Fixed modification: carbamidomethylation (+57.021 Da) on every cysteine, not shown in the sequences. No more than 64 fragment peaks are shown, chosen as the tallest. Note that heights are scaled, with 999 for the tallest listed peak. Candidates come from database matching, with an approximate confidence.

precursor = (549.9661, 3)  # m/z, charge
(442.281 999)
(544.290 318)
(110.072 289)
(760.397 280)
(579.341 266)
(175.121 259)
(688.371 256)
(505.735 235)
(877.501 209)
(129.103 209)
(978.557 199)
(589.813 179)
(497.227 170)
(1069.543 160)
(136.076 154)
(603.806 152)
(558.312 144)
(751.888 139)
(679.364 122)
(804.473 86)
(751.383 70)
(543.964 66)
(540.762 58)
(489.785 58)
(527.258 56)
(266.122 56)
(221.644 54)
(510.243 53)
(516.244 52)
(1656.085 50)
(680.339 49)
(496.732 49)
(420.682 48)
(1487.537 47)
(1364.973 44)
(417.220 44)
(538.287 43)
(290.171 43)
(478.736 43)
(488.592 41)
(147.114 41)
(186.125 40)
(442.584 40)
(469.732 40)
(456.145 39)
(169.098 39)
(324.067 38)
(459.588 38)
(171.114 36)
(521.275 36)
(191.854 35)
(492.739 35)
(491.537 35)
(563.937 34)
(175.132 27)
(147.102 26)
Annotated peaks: 175.121 is y1+ +R; 442.281 is y4+ +PAV; 221.644 is y4++; 579.341 is y5+ +H; 290.171 is y5++; 877.501 is y8+ +GQL; 978.557 is y9+ +T; 489.785 is y9++; 558.312 is y10++ +H; 688.371 is y12++ +PY; 760.397 is y14++ +GS; 186.125 is b2+ +KG; 478.736 is b9++; 1069.543 is b10+ +L; 603.806 is b11++ +H; 679.364 is y12-H2O++; 751.383 is y14-H2O++; 751.888 is y14-NH3++; 169.098 is b2-NH3+; 516.244 is b5-NH3+; 469.732 is b9-H2O++; 543.964 is parent-H2O+++; 544.290 is parent-NH3+++; 171.114 is int AV; 110.072 is imm(H); 136.076 is imm(Y)
First choice: KGSPYHTGQLHPAVR (very strong)
Calculated monoisotopic mass: 1646.8641 Da | Mass error: +7.5 ppm | Cleavages seen: 10 of 14 | Protein's organism: Homo sapiens | Neutral mass: 1646.876 Da | Order not shown by the fragments: P4-Y5, G8-Q9, P12-V14

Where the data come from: The material is from Homo sapiens. Enzyme: trypsin. The peptide ions were fragmented by HCD.